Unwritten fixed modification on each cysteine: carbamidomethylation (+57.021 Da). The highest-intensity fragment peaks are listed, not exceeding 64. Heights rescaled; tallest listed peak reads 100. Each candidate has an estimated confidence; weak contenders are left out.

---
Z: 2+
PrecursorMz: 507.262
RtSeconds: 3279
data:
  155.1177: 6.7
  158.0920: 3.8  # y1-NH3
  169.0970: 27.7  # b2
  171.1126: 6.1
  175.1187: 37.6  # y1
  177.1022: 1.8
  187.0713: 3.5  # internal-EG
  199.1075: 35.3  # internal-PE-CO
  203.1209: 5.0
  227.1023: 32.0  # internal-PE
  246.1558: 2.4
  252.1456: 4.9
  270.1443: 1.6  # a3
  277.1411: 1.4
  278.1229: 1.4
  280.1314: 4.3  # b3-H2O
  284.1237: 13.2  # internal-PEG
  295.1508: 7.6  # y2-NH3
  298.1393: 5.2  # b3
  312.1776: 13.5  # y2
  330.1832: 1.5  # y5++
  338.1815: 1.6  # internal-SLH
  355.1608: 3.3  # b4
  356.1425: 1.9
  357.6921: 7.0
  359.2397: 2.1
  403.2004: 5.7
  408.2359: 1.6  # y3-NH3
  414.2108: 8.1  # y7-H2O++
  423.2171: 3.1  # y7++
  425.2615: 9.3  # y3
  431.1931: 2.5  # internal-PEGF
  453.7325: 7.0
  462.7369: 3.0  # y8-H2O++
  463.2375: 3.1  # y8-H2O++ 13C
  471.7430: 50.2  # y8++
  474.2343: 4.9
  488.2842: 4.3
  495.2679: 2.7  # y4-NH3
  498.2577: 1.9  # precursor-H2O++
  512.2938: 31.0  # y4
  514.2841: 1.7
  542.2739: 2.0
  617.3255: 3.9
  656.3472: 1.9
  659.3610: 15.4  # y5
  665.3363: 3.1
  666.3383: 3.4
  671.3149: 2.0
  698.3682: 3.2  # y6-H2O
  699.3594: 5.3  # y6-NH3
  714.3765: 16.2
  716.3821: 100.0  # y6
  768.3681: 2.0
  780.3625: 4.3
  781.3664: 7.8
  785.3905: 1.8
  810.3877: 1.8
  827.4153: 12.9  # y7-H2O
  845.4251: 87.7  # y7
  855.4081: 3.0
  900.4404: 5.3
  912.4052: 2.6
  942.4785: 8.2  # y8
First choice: APEGFSLHR, 0.99
Molecular formula: C45H68N14O13
Theoretical neutral mass: 1012.5090 Da
Explained intensity: 81%
Protein match: 2-oxoglutarate dehydrogenase E1 component (sucA, Q5LXC7)
Taxon: Ruegeria pomeroyi
Observed mass: 1012.509 Da
Order taken from the database: none
Probably co-isolated: LGEPEEIAR/2 at m/z 507.27, with 171.1126 -> b2 | 246.1558 -> y2 | 359.2397 -> y3 | 488.2842 -> y4 | 617.3255 -> y5 | 714.3765 -> y6 | 900.4404 -> y8

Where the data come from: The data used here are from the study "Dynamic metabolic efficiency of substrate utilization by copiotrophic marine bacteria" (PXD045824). The study's record names Alteromonas macleodii and Ruegeria pomeroyi DSS-3. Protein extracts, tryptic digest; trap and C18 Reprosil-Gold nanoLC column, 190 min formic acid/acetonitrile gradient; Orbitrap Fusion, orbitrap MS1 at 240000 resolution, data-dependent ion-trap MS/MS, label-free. Experimental condition: strain: DSS-3; material: cells; medium: acetate. Protein cleavage by trypsin. Measurements were performed with Orbitrap Fusion as the instrument.